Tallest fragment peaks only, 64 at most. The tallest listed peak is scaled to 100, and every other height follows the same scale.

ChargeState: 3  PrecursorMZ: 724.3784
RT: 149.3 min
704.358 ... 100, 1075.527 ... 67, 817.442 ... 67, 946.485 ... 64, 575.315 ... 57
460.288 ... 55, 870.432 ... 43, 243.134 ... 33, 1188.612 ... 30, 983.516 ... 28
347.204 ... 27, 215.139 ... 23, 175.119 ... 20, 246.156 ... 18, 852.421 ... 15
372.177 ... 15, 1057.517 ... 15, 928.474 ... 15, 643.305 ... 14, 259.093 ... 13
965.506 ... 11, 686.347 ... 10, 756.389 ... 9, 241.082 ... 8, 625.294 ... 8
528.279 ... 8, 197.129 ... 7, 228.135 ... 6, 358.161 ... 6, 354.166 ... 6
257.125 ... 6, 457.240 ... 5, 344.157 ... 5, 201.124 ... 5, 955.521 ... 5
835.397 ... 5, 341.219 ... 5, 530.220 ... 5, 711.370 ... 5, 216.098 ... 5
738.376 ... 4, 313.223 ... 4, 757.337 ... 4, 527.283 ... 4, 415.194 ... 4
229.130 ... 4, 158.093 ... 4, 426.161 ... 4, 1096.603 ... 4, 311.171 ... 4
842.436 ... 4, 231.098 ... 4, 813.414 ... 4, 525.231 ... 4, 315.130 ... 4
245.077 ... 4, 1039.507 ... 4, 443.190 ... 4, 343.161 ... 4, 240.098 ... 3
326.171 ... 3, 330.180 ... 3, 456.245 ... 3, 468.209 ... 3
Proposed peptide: LSQQADLGGILEEIEDLTAR
Estimated confidence: 0.99
Also possible: none found
Modified residues: none
Chemical formula: C92H155N25O35
Calculated mass: 2170.1117 Da
Precursor mass error: +0.7 ppm
Intensity explained: 94%
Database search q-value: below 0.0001
Protein match: Dolichyl-diphosphooligosaccharide--protein glycosyltransferase subunit 2 (rpn2, A0A8C4FDG4)
Residues: 185-204
Protein's organism: Dicentrarchus labrax
Order not shown by the fragments: L1-S2
Explained peaks:
  158.093 y1-NH3
  175.119 y1
  197.129 int LT-H2O
  201.124 b2
  215.139 int LT
  216.098 int SQ
  228.135 int LGG
  229.130 y2-NH3
  231.098 int EE-CO
  241.082 int EE-H2O
  243.134 int LE
  245.077 int ED
  246.156 y2
  257.125 int QQ
  259.093 int EE
  311.171 b3-H2O
  315.130 int QAD
  330.180 y3-NH3
  341.219 int LGGI
  343.161 int DLGG
  344.157 int SQQ
  347.204 y3
  354.166 int LEE-H2O
  358.161 int IED
  372.177 int LEE
  415.194 int SQQA
  443.190 int QQAD
  457.240 b4
  460.288 y4
  528.279 b5
  575.315 y5
  625.294 b6-H2O
  643.305 b6
  686.347 y6-H2O
  704.358 y6
  738.376 b7-H2O
  756.389 b7
  813.414 b8
  817.442 y7
  842.436 a9
  852.421 b9-H2O
  870.432 b9
  928.474 y8-H2O
  946.485 y8
  955.521 a10
  965.506 b10-H2O
  983.516 b10
  1057.517 y9-H2O
  1075.527 y9
  1096.603 b11
  1188.612 y10

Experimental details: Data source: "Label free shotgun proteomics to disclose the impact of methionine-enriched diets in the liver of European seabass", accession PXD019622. The sample was obtained from Dicentrarchus labrax. The sample: material: liver; time: 85 days of feeding. Digestion was done with trypsin. What were the spectra measured on? Q Exactive.